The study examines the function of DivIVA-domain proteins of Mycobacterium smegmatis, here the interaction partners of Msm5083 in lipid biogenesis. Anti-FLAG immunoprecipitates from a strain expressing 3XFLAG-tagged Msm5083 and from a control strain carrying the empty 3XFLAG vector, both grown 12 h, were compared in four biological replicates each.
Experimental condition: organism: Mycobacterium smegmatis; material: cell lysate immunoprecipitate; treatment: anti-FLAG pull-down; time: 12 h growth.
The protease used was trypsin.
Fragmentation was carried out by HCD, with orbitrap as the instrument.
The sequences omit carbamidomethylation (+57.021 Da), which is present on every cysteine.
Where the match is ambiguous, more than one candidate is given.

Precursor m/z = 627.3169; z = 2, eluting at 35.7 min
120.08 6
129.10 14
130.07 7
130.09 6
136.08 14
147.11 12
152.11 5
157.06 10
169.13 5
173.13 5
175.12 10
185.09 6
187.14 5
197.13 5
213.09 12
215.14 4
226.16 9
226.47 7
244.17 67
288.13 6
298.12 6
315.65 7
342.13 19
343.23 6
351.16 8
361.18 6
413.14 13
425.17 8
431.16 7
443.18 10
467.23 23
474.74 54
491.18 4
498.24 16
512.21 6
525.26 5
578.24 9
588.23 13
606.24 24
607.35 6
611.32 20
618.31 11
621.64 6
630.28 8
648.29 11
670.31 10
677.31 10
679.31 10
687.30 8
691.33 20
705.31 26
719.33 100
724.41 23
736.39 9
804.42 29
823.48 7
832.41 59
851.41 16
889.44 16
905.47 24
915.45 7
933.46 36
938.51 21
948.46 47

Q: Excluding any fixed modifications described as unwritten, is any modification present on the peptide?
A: No modifications to list.

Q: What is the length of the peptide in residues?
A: Residue count: 10.

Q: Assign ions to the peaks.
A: y6 = 724.41, y8 = 938.51, y5 = 611.32, y4 = 498.24, b3-H2O = 413.14, prec-H2O^2+ = 618.31, y1 = 175.12, y7 = 823.48, b3 = 431.16, b2-H2O = 298.12, y3 = 361.18, a2 = 288.13, b4-H2O = 512.21

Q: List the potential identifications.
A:
1) EWDVLLHADR, 0.99

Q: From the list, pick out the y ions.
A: y1, y3, y4, y5, y6, y7 and y8.

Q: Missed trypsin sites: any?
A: No.